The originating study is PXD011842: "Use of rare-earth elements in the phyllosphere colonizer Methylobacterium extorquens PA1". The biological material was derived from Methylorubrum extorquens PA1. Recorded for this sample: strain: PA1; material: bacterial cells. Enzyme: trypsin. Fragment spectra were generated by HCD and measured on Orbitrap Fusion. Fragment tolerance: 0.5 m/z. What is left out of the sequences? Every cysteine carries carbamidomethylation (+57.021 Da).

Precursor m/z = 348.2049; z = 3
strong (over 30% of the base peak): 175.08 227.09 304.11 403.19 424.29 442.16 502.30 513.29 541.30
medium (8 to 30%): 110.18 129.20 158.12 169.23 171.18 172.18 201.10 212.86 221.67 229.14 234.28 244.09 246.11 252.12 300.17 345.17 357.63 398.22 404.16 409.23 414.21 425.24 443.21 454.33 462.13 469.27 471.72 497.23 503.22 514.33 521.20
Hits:
1) SRPTVVVER, probability 0.99
Formula: C44H79N15O14
Monoisotopic mass: 1041.5931 Da
Intensity explained: 48%
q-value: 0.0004
Species: Methylorubrum extorquens
Precursor neutral mass: 1041.593 Da
Fragment matches: 171.18 b3(2+); 175.08 y1; 221.67 b4(2+); 227.09 b2-NH3; 244.09 b2; 252.12 y4(2+); 304.11 y2; 403.19 y3; 404.16 y3+i; 442.16 b4; 443.21 b4+i; 502.30 y4; 541.30 b5